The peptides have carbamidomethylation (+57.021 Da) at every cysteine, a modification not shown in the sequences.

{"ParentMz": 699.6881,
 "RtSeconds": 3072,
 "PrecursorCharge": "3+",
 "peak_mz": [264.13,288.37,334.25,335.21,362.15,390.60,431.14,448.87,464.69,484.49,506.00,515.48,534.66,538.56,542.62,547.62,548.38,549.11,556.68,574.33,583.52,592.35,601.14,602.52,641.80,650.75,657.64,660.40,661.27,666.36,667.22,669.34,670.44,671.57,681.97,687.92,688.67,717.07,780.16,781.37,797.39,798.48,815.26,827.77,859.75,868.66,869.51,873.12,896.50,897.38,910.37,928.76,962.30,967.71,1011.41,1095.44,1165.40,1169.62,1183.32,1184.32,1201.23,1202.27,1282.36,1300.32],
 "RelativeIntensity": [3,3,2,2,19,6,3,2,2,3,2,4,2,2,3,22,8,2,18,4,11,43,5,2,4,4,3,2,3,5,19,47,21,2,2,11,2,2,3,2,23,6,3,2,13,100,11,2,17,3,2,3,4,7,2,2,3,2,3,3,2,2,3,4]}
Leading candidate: PPS[+79.9663]PPTGTLTTAVQPFHLR, 98%
Precursor mass error: -1.5 ppm
Intensity explained: 68%
Organism: Mus musculus
Cleavage: one end was not made by the enzyme
Peak annotations: 288.37 [y2] | 669.34 [y5] | 797.39 [y6] | 896.50 [y7] | 967.71 [y8] | 484.49 [y8^2] | 1169.62 [y10] | 868.66 [y16^2] | 362.15 [b3] | 815.26 [b8] | 515.48 [b10^2] | 650.75 [b13^2] | 859.75 [y16-H2O^2] | 264.13 [b3-H3PO4] | 556.68 [b11-H2O^2] | 592.35 [b12-H2O^2] | 334.25 [a3] | 667.22 [precursor-H3PO4^3] | 670.44 [y5 M+1] | 798.48 [y6 M+1] | 897.38 [y7 M+1]

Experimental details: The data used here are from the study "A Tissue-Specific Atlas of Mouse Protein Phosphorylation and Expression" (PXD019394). The sample originates from Mus musculus. Sample details: run type: fraction series; material: testis; extract: phosphopeptides, SCX-IMAC enrichment; fraction: 5. Protease: trypsin. Acquired on LTQ Orbitrap with CID. Expect fragment mass errors of up to 0.5 m/z.